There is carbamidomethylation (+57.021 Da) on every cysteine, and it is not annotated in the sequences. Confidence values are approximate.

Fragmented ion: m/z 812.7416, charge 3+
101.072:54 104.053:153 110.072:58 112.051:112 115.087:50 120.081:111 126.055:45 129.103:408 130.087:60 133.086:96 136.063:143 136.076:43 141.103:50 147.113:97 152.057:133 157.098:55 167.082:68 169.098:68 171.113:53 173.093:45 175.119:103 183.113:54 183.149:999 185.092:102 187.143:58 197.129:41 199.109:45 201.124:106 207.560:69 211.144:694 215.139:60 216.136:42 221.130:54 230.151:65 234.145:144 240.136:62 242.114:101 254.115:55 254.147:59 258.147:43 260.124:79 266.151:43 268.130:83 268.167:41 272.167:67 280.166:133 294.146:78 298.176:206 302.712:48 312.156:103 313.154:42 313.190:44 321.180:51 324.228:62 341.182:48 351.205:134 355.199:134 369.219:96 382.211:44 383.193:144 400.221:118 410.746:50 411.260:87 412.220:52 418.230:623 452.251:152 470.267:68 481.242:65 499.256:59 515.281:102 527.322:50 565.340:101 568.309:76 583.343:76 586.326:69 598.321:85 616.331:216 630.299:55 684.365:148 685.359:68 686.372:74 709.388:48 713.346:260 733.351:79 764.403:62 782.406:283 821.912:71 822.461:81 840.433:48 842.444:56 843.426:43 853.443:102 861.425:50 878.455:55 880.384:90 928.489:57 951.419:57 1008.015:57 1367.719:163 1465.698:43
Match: IPISATLGSMPSTTKAPS(ph)PTPSSK
Confidence: 98%
Chemical formula: C102H175N26O38PS; Precursor error: +0.4 ppm; Cleavages seen: 12 of 23; Order taken from the database: I1-P2, A5-T6, L7-M10, P11-K15, P17-S18, P19-T20
Labelled peaks: imm M 104.053 | y1-H2O 129.103 | y1-NH3 130.087 | internal AP-CO 141.103 | y1 147.113 | internal PS-CO 157.098 | internal PS-H2O 167.082 | internal AP 169.098 | internal LG 171.113 | internal AT 173.093 | internal IS-H2O 183.113 | a2 183.149 | internal PS 185.092 | internal TL-CO 187.143 | internal TL-H2O 197.129 | internal PT 199.109 | internal IS 201.124 | b2 211.144 | internal TL 215.139 | y2-H2O 216.136 | internal TK 230.151 | y2 234.145 | internal LGS-H2O 240.136 | internal SAT-H2O 242.114 | internal LGS 258.147 | internal SAT 260.124 | internal PIS-H2O 280.166 | internal PIS 298.176 | y3 321.180 | b3 324.228 | internal PISA 369.219 | internal PTPS 383.193 | y4-H2O 400.221 | b4 411.260 | y4 418.230 | internal PISAT 470.267 | internal PSTTK 515.281 | b6-H2O 565.340 | b6 583.343 | internal PSTTKA 586.326 | y6-H2O 598.321 | y6 616.331 | y14-H3PO4++ 684.365 | y7-H3PO4 685.359 | y14++ 733.351 | y8-H3PO4 782.406 | y17-H3PO4++ 821.912 | y9-H3PO4 853.443 | y18-H3PO4++ 878.455 | y8 880.384 | y9 951.419 | y21-H3PO4++ 1008.015 | y14-H3PO4 1367.719 | y14 1465.698

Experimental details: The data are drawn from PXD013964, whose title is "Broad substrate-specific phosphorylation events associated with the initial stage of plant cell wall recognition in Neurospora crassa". The sample originates from Neurospora crassa. What were the spectra measured on? Q Exactive.